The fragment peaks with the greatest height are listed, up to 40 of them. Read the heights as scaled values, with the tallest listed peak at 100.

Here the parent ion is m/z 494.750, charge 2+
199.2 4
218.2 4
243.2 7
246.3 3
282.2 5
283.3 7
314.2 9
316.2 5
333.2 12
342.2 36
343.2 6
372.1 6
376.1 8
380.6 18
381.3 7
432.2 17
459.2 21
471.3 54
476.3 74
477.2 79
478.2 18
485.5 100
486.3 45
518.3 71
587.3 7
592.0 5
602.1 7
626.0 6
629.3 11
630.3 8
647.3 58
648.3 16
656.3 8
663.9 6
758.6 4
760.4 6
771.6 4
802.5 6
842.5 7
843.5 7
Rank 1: [Formyl]-SLLEGQDAK
Estimated confidence: 85%
PTMs: formylation on the N-terminus | Elemental formula: C41H69N11O17 | Monoisotopic mass: 987.4873 Da | Bond coverage: 6 of 8 | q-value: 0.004 | Precursor neutral mass: 987.485 Da | Order not fixed by the main ion series: S1-L2, G5-Q6
Peak identities: 485.5: precursor-H2O++, 518.3: y5, 647.3: y6, 471.3: b4, 342.2: b3, 380.6: y7++, 648.3: y6 iso1, 333.2: y3, 629.3: y6-H2O, 314.2: a3, 656.3: b6, 842.5: b8, 760.4: y7, 316.2: y3-NH3, 218.2: y2

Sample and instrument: The protease used was trypsin. The mass spectrometer used for acquisition was LTQ Orbitrap Velos. Expect fragment mass errors of up to 0.5 m/z.